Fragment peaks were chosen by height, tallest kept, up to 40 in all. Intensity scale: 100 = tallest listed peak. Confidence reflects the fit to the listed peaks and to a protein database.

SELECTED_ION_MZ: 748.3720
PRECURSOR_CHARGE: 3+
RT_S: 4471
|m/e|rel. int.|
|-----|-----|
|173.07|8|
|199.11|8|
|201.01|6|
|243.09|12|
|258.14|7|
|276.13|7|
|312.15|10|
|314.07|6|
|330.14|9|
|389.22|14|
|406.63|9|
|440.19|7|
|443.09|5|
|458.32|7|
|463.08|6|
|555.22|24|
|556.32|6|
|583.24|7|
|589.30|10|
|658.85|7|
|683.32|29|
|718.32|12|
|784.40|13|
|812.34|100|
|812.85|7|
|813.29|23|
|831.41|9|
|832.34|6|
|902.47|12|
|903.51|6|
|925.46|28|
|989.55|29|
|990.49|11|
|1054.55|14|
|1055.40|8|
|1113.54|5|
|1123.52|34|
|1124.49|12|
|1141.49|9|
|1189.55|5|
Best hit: [+57.0215]-RPEDQELESLSAIEAELEK
Reliability: moderate, 65%
Precursor neutral mass: 2242.094 Da
Fragment annotation: 812.34 b6; 1123.52 b9-18; 989.55 y9; 683.32 b5; 925.46 b7; 555.22 b4; 389.22 y3; 1054.55 b8; 784.40 a6; 1124.49 b9-18 13C; 718.32 y6; 902.47 y8; 990.49 y9 13C; 589.30 y5; 1141.49 b9; 406.63 b6(2+); 831.41 y7; 1055.40 b8 13C; 440.19 b3; 258.14 y2-18; 276.13 y2; 903.51 y8 13C; 832.34 y7 13C; 556.32 b4 13C; 1189.55 y11

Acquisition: Digestion: trypsin. For these spectra the fragmentation method was HCD. Expect fragment mass errors of up to 0.5 m/z.